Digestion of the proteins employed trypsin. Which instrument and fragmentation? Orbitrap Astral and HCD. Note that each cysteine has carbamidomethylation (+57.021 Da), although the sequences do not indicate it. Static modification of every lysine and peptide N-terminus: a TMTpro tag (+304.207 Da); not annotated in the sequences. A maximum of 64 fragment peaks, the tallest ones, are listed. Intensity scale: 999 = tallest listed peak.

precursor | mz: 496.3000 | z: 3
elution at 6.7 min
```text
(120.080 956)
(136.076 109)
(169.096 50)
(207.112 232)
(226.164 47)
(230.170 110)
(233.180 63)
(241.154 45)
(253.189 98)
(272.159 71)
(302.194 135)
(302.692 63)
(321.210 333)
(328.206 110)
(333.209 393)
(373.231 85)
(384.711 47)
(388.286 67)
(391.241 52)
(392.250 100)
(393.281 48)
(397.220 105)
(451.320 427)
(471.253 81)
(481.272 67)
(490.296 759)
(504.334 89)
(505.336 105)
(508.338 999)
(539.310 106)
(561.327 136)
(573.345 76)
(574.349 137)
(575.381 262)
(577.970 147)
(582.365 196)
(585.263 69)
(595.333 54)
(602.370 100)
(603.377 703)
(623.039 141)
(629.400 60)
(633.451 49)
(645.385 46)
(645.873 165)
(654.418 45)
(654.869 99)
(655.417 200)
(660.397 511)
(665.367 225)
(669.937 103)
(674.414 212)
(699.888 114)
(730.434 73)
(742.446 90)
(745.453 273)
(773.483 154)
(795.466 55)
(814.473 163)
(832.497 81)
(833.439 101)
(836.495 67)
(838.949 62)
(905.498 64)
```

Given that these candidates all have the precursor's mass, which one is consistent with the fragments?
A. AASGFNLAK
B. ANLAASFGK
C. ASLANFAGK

Answer: B
b and y ion matches: 2 for A, 11 for B and 3 for C.

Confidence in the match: 0.99
Peaks accounted for: 120.080 [imm. F] | 226.164 [y1^2+] | 328.206 [y3^2+] | 451.320 [y1] | 490.296 [b2] | 508.338 [y2] | 575.381 [a3] | 603.377 [b3] | 655.417 [y3] | 674.414 [b4] | 742.446 [y4] | 745.453 [b5] | 795.466 [y5-H2O] | 814.473 [b6-H2O] | 832.497 [b6]